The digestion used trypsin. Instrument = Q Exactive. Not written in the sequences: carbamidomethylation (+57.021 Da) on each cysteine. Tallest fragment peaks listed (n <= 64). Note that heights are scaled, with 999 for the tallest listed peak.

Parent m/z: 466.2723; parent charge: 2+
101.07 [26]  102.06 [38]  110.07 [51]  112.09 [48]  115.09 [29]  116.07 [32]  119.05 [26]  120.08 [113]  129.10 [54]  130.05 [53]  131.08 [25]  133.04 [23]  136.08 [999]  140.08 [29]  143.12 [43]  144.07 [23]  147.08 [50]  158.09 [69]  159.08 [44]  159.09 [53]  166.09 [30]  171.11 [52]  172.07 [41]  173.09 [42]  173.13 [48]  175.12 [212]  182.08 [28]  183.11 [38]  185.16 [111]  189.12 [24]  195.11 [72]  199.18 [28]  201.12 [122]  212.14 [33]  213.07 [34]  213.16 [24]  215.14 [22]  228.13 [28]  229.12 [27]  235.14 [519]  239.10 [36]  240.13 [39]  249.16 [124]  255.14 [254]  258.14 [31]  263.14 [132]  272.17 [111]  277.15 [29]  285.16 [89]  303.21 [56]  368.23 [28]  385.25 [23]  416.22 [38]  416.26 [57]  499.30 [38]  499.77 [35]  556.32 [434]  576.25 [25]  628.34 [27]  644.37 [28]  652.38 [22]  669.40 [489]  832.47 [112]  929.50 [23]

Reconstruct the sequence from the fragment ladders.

A neutral mass of 930.530 Da follows from the precursor at m/z 466.2723 with charge 2+.

Reading from the C-terminal end, the y series starts at water plus a proton (19.018):
y1 175.12: +156.10 = R
y2 272.17: +97.05 = P
y3 385.25: +113.08 = L/I
y4 499.30: +114.05 = N
y5 556.32: +57.02 = G
y6 669.40: +113.08 = L/I
y7 832.47: +163.07 = Y
Intact peptide (MH+) less the final y ion: 99.07 = V

Record: peptide VYIGNLPR, matched; mass 930.529 Da, calculated. Telling L from I takes more than these masses.

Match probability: 99%
Interpreted peaks:
- immonium Y, 136.08
- a2, 235.14
- y6, 669.40
- y5, 556.32
- y2-NH3, 255.14
- y1, 175.12
- b2, 263.14
- internal YI-CO, 249.16
- y7, 832.47
- y2, 272.17
- internal IGN, 285.16
- y1-NH3, 158.09
- internal IG, 171.11
- immonium R-NH3, 112.09
- internal IG-CO, 143.12
- internal GN, 172.07
- y4, 499.30
- internal YI, 277.15
- y3-NH3, 368.23
- internal NL, 228.13
- y3, 385.25
- y6-NH3, 652.38